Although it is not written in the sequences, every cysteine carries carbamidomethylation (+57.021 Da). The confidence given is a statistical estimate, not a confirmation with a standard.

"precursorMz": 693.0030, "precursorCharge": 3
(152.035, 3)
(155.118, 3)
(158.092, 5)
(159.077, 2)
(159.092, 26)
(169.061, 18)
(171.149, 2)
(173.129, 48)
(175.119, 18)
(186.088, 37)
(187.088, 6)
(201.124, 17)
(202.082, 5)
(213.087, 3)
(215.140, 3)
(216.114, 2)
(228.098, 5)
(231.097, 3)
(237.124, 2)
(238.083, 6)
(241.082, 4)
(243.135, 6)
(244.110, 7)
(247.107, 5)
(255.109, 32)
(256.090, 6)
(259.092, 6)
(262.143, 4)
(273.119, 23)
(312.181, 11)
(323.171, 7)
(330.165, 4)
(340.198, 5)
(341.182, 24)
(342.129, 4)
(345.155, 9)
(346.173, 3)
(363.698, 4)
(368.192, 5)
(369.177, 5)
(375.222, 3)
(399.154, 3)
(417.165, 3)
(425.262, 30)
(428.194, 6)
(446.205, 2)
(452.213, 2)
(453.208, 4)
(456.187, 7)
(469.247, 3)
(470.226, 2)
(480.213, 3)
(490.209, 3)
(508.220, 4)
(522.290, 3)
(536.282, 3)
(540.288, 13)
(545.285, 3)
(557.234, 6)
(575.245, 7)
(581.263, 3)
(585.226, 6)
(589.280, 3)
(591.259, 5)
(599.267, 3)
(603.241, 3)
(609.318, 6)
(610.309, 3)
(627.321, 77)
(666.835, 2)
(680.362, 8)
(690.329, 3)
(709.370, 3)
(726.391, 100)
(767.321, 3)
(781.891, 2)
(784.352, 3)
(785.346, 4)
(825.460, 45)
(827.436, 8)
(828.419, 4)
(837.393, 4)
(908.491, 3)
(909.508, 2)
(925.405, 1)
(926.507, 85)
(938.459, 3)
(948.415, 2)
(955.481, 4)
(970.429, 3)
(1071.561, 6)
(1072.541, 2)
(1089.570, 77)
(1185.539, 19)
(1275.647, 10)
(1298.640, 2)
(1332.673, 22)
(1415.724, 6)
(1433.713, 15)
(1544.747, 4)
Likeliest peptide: ANSLEETGWYTVVSDIHR
Confidence: 99%
Formula: C91H137N25O31
Matched intensity: 79%
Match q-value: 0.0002
Cleavage: one end was not made by the enzyme
Order taken from the database: A1-N2, L4-E5
Fragment assignments: 158.092 = a2+; 159.077 = int TG; 159.092 = W immonium; 169.061 = b2-NH3+; 173.129 = int SL-CO; 175.119 = y1+; 186.088 = b2+; 201.124 = int SL; 202.082 = int NS; 213.087 = int ET-H2O; 215.140 = int LE-CO; 216.114 = int GW-CO; 231.097 = int ET; 241.082 = int EE-H2O; 243.135 = int LE; 244.110 = int GW; 255.109 = b3-H2O+; 256.090 = b3-NH3+; 259.092 = int EE; 273.119 = b3+; 312.181 = y2+; 330.165 = int SLE; 345.155 = int TGW; 363.698 = y6++; 368.192 = b4-H2O+; 369.177 = b4-NH3+; 417.165 = int EETG; 425.262 = y3+; 453.208 = int SDIH; 508.220 = int TGWY; 536.282 = y9-H2O++; 540.288 = y4+; 545.285 = y9++; 609.318 = y5-H2O+; 627.321 = y5+; 666.835 = y11++; 709.370 = y6-NH3+; 726.391 = y6+; 781.891 = y13++; 784.352 = b8-H2O+; 825.460 = y7+; 837.393 = y14-H2O++; 908.491 = y8-H2O+; 926.507 = y8+; 970.429 = b9-H2O+; 1071.561 = y9-H2O+; 1072.541 = y9-NH3+; 1089.570 = y9+; 1275.647 = y10+; 1332.673 = y11+; 1433.713 = y12+; 1544.747 = y13-H2O+

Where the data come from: Organism: Verticillium dahliae JR2. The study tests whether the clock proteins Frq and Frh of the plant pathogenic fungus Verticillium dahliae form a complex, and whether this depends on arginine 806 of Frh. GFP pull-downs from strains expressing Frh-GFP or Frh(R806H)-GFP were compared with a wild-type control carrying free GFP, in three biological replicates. The sample: strain: JR2; material: mycelium; medium: simulated xylem medium; time: 2 days; extract: GFP pull-down eluate. Protease for the digest: trypsin. The instrument was Q Exactive HF. Multiply charged fragments may be listed at their singly charged m/z, since the data were charge-deconvoluted.